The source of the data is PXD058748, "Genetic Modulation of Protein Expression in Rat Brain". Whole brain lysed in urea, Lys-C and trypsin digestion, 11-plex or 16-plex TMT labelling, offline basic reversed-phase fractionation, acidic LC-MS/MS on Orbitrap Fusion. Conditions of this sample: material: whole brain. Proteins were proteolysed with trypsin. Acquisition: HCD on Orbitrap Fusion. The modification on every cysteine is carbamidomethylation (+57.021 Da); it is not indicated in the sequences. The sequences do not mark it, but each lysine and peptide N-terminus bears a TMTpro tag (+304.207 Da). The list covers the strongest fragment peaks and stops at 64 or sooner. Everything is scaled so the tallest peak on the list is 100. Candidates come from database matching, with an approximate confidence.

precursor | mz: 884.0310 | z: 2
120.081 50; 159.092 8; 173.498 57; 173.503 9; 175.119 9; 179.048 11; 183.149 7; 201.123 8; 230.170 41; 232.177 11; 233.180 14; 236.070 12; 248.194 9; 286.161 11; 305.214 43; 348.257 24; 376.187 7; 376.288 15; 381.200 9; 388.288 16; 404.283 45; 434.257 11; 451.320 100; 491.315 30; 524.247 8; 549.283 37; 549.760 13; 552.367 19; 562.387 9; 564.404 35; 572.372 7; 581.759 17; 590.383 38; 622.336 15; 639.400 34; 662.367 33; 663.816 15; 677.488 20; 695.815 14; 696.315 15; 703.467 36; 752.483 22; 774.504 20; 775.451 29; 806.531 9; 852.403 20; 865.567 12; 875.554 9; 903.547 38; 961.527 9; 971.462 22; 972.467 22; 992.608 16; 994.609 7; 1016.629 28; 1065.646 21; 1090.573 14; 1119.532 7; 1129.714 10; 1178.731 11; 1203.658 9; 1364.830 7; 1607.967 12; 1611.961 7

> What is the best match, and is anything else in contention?
EDLIWEILK (very high, 99%)

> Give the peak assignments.
ion	m/z
y1	451.320
tag ion	305.214
b2	549.283
y2	564.404
b3	662.367
b4	775.451
y3	677.488
y5	992.608
b6	1090.573
b1	434.257
b5	961.527
y4	806.531
b7	1203.658
imm. W	159.092